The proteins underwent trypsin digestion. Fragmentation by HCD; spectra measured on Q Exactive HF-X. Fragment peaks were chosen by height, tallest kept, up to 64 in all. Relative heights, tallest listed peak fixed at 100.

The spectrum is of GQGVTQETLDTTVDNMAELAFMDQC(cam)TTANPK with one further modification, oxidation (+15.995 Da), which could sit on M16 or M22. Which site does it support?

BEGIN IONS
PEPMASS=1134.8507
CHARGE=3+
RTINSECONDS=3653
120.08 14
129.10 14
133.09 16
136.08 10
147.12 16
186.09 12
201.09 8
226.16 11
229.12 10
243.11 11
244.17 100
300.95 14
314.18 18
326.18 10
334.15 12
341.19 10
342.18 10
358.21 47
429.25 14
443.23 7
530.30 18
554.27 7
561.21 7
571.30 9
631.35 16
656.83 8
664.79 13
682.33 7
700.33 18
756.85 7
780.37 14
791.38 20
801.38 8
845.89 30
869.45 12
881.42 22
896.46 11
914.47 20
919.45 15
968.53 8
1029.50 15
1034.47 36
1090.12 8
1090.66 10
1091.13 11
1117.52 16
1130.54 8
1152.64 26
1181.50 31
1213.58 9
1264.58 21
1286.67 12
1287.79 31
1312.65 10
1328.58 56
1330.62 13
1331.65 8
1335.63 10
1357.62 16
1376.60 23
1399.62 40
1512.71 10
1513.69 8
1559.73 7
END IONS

The evidence from y10 at 1181.50, y11 at 1328.58 and y12 at 1399.62 fits M22 and not M16. Answer: M22 (GQGVTQETLDTTVDNMAELAFM(ox)DQC(cam)TTANPK).

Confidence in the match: highly likely
Peak labels: 120.08 Imm-F | 129.10 y1-H2O | 147.12 y1 | 186.09 b2 | 201.09 int(AE) | 226.16 y2-H2O | 229.12 int(LD) | 243.11 b3 | 244.17 y2 | 314.18 a4 | 341.19 y3-NH3 | 342.18 b4 | 358.21 y3 | 429.25 y4 | 443.23 b5 | 530.30 y5 | 554.27 b6-NH3 | 571.30 b6 | 631.35 y6 | 664.79 y11²⁺ | 682.33 b7-H2O | 700.33 b7 | 756.85 y13²⁺ | 791.38 y7 | 801.38 b8 | 896.46 b9-H2O | 914.47 b9 | 919.45 y8 | 1029.50 b10 | 1034.47 y9 | 1130.54 b11 | 1181.50 y10 | 1213.58 b12-H2O | 1264.58 y11-CH4SO | 1312.65 b13-H2O | 1328.58 y11 | 1399.62 y12 | 1512.71 y13 | 1559.73 b15